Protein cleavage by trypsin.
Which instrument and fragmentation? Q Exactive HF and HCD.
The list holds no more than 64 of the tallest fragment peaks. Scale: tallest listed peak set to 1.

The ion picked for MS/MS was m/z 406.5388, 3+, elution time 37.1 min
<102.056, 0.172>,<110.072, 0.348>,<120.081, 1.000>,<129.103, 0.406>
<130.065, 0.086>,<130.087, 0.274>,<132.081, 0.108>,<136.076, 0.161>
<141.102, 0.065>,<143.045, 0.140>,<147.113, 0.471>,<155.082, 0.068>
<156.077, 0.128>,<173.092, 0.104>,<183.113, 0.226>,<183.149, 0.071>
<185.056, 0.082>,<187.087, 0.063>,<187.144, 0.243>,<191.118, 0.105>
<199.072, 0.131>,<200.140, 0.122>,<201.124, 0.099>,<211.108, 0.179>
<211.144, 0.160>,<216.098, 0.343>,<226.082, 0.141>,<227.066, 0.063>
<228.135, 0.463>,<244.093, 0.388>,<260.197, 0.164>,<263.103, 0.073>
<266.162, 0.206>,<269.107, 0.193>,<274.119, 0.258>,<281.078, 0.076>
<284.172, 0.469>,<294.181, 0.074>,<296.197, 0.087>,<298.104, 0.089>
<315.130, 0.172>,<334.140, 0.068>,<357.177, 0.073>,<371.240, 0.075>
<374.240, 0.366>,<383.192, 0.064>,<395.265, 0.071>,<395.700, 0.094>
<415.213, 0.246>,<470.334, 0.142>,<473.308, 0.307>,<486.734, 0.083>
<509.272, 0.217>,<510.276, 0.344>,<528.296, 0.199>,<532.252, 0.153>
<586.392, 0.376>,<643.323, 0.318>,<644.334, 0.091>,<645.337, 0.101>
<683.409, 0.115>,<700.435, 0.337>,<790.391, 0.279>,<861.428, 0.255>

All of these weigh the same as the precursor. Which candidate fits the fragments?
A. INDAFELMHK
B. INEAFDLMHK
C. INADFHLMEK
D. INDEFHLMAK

Option: B; peptide: INEAFDLMHK. The number of matched b and y ions is 5 for A, 10 for B, 2 for C and 2 for D.

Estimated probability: 99%
Fragment ions: 147.11 y1+ +K; 284.17 y2+ +H; 415.21 y3+ +M; 528.30 y4+ +L; 643.32 y5+ +D; 790.39 y6+ +F; 395.70 y6++; 861.43 y7+ +A; 228.14 b2+ +IN; 357.18 b3+ +E; 129.10 y1-H2O+; 130.09 y1-NH3+; 266.16 y2-H2O+; 486.73 y8-H2O++; 211.11 b2-NH3+; 200.14 a2+; 315.13 int NEA; 334.14 int AFD; 102.06 imm. E; 110.07 imm. H; 120.08 imm. F